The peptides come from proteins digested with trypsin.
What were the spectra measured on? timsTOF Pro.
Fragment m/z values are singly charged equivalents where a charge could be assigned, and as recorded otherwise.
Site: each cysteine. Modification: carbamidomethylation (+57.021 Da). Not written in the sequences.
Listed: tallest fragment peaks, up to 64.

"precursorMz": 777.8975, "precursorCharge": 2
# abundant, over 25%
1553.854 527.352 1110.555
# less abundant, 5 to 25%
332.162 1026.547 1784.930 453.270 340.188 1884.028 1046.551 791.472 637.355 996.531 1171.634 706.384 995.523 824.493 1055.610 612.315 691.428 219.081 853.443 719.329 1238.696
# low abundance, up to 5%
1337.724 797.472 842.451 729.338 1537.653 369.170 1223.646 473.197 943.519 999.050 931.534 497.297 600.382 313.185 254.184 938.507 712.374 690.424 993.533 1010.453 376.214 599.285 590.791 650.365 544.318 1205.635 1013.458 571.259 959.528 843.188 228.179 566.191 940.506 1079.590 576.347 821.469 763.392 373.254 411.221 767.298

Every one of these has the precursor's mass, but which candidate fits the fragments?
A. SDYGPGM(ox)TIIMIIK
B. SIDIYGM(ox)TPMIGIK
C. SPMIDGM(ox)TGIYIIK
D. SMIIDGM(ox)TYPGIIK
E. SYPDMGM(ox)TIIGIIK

D. Matched b and y fragment ions: 0 for A, 0 for B, 0 for C, 10 for D and 0 for E.

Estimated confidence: 0.99
Assigned peaks:
b2	219.08
b3	332.16
y5	527.35
b6-H2O	599.29
y11^2	612.32
y6	690.42
y7	791.47
y9-CH4SO	931.53
y8	938.51
y9	995.52
y9 M+1	996.53
b9-H2O	1010.45
y10-CH4SO	1046.55
y10	1110.56
y11-H2O	1205.64
y11	1223.65